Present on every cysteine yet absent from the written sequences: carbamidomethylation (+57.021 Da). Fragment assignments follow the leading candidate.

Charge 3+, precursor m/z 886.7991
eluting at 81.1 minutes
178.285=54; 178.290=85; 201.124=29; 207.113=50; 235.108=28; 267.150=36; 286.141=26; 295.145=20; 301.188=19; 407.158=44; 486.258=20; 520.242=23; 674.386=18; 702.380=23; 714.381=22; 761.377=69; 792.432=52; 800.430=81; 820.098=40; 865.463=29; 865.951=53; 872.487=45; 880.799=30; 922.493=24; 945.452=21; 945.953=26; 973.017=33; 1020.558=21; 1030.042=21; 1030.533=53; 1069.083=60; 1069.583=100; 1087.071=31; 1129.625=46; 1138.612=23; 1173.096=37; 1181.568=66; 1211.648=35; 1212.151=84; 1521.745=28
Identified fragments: [(800.430, "y15^2"), (865.951, "y16^2"), (922.493, "y17^2"), (973.017, "y18^2"), (1030.533, "y19^2"), (1087.071, "y20^2"), (1173.096, "y22^2"), (820.098, "y23^3"), (201.124, "b2"), (486.258, "b5"), (714.381, "b7"), (880.799, "prec-18^3"), (286.141, "internal-LGD")]
Top candidate: LSLGDLDTLMPQDM(ox)IN(deam)AKPISAAVK (prob. 0.40); alternatively LSLGDLDTLM(ox)PQDMIN(deam)AKPISAAVK (prob. 0.30); alternatively LSLGDLDTLM(ox)PQ(deam)DMINAKPISAAVK (prob. 0.05)
Observed mass: 2657.375 Da

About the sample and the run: The sample was taken from Escherichia coli. Whole-cell cross-linking of E. coli, RpoB pull-down, digestion, peptide size-exclusion chromatography fractionation; LC-MS/MS on Orbitrap Fusion Lumos. Proteins were cut into peptides with trypsin. Acquired on Orbitrap Fusion Lumos with HCD.